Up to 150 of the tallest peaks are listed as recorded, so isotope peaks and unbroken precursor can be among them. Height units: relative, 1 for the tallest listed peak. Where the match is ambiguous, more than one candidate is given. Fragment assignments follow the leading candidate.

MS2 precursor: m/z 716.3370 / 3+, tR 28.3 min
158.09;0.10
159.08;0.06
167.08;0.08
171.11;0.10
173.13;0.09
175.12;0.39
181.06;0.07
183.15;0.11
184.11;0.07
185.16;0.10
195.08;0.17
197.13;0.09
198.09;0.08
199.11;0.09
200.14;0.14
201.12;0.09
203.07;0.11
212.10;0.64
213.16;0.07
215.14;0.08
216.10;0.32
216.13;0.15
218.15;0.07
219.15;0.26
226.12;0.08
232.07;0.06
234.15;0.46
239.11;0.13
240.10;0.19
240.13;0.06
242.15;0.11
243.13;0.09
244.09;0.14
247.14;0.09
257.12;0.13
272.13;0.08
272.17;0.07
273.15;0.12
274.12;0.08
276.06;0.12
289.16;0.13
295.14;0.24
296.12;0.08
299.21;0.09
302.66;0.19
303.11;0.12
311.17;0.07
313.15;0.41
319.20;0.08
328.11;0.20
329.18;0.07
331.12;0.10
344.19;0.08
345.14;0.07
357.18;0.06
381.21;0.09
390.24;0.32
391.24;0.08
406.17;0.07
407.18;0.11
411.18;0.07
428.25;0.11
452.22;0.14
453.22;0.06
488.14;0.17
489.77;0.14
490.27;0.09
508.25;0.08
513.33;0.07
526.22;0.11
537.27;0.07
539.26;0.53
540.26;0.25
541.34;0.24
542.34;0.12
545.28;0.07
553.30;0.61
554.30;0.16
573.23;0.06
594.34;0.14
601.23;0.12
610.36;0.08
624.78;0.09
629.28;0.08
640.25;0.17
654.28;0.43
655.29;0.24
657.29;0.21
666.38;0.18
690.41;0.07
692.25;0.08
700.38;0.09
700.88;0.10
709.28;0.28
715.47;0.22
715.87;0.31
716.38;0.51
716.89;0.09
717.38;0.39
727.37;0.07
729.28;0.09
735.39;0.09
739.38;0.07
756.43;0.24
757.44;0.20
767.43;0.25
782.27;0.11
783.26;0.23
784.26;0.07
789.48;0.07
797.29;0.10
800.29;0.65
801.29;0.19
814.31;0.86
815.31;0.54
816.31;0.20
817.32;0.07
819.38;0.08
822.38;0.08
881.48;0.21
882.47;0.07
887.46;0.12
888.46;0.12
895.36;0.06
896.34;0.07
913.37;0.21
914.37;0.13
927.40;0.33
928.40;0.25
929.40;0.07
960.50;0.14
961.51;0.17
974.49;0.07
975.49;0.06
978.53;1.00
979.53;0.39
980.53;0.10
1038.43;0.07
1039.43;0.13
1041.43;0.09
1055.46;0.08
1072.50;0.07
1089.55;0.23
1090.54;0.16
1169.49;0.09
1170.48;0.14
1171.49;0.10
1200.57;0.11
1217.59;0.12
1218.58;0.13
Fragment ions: y9+ = 978.53 | b7+ = 800.29 | b2+ = 212.10 | y5+ = 553.30 | y2+ = 234.15 | b3+ = 313.15 | y9+ 13C = 979.53 | y4+ = 390.24 | y7+ = 767.43 | b3-H2O+ = 295.14 | b7-NH3+ = 783.26 | y10-NH3+ = 1089.55 | y8+ = 881.48 | b8+ = 913.37 | PDD internal = 328.11 | b7+ 13C = 801.29 | y6+ = 666.38 | PDDC[Carbamidomethyl] internal = 488.14 | b2-NH3+ = 195.08 | b6+ = 640.25 | y5+ 13C = 554.30 | y2-H2O+ = 216.13 | y9++ = 489.77 | b8+ 13C = 914.37 | PDDC[Carbamidomethyl]I internal = 601.23 | PTPDD internal = 526.22 | b7-H2O+ = 782.27 | y9+ 13C2 = 980.53 | b9+ = 1041.43 | b10+ = 1169.49 | y9++ 13C = 490.27 | b3-NH3+ = 296.12 | y4+ 13C = 391.24 | NTI internal = 329.18 | a2+ = 184.11 | b7-NH3+ 13C = 784.26 | y10-NH3++ = 545.28 | NTI-H2O internal = 311.17 | b8-NH3+ = 896.34 | PTPD internal = 411.18 | b8-H2O+ = 895.36
Best hit: NPTPDDC[Carbamidomethyl]IQQPNTIYGVSK - strong
Modifications: carbamidomethylation on C7; Monoisotopic mass: 2146.0001 Da; Precursor error: -5.1 ppm; Matched intensity: 36%; Bonds covered: 13 of 18; Neutral mass: 2145.989 Da

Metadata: Sample origin: Echinococcus multilocularis. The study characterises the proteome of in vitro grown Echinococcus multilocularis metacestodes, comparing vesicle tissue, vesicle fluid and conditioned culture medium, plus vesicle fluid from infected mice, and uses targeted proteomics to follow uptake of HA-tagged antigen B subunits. Experimental condition: material: metacestode vesicle tissue; method: nanoLC C18, Q Exactive, data-dependent label-free. For digestion, trypsin was used. Fragmentation mode: HCD.